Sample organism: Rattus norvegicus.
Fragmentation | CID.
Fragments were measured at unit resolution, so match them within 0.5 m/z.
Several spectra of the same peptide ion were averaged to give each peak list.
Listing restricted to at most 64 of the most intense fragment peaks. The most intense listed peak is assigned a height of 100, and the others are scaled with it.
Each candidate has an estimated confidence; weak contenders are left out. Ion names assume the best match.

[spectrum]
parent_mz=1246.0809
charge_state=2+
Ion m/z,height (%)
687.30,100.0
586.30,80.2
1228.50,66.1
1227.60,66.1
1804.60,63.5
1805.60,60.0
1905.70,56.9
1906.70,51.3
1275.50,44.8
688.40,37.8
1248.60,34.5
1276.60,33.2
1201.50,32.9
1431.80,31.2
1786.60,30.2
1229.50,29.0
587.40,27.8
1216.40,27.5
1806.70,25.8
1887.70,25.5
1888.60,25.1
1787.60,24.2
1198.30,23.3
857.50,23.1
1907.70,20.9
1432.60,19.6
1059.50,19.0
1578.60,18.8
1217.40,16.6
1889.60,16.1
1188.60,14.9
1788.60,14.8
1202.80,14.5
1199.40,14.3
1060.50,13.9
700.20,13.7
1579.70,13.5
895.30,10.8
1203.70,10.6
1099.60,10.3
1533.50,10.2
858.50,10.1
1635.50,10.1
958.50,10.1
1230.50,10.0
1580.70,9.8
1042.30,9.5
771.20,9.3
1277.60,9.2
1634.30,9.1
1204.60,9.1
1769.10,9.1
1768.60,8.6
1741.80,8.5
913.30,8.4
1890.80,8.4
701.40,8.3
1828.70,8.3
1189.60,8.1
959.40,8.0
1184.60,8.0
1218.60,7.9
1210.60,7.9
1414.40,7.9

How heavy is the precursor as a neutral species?
The neutral mass is 2490.147 Da, from (m/z − 1.00728) × 2.

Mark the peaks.
586.30 → y(5)
687.30 → y(6) +T
857.50 → y(8) +GL
958.50 → y(9) +T
1059.50 → y(10) +T
1188.60 → y(11) +E
1275.50 → y(12) +S
1431.80 → y(14) +GV
1578.60 → y(15) +F
1741.80 → y(16) +Y
1828.70 → y(17) +S
1202.80 → y(22)^2+
913.30 → b(8)
1216.40 → b(11) +FGV
1533.50 → b(14) +SET
1804.60 → b(17) +TGL
1905.70 → b(18) +T
895.30 → b(8)-H2O
1042.30 → b(9)-H2O
1198.30 → b(11)-H2O
1414.40 → b(13)-H2O
1786.60 → b(17)-H2O
1887.70 → b(18)-H2O
587.40 → y(5) 13C
688.40 → y(6) 13C
858.50 → y(8) 13C
1189.60 → y(11) 13C
1199.40 → b(11)-H2O 13C
1217.40 → b(11) 13C
1276.60 → y(12) 13C
1579.70 → y(15) 13C
1787.60 → b(17)-H2O 13C
1805.60 → b(17) 13C
1888.60 → b(18)-H2O 13C
1906.70 → b(18) 13C

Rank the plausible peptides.
STEECLSYFGVSETTGLTPDQVK
Confidence: 0.99

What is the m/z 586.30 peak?
The signal at m/z 586.30 corresponds to y(5), namely the last 5 residues (PDQVK), charge 1+.

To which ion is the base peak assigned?
Identity of m/z 687.30: y(6) - the last 6 residues (TPDQVK), charge 1+.